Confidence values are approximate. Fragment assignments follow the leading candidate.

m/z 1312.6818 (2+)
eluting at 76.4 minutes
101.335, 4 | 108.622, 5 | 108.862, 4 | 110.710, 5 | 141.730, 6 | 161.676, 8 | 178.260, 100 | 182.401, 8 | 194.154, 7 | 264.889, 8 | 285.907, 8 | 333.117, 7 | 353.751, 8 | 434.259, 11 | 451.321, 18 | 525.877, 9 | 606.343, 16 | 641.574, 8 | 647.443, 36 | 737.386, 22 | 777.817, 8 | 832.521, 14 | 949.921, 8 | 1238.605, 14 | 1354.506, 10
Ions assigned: 451.32 y1, 647.44 y3, 832.52 y6, 434.26 b1, 606.34 b3, 737.39 b4, 1238.61 b8
Possible sequences: {"[+304.2071]-ETAMLSWDVPENDGGAPVK[+304.2071]": "fairly high"}
Theoretical neutral mass: 2623.3449 Da; Protein: Titin (Ttn, A2ASS6); Position in protein: 28081-28099; Stretches of unproven order: T2-A3, L5-D8, V9-D13, G14-A16, P17-V18

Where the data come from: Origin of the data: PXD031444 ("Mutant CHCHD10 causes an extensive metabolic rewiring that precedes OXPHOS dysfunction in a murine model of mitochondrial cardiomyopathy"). The biological material was derived from Mus musculus. Recorded for this sample: material: heart. enzyme=trypsin. Measured on Orbitrap Fusion Lumos (HCD).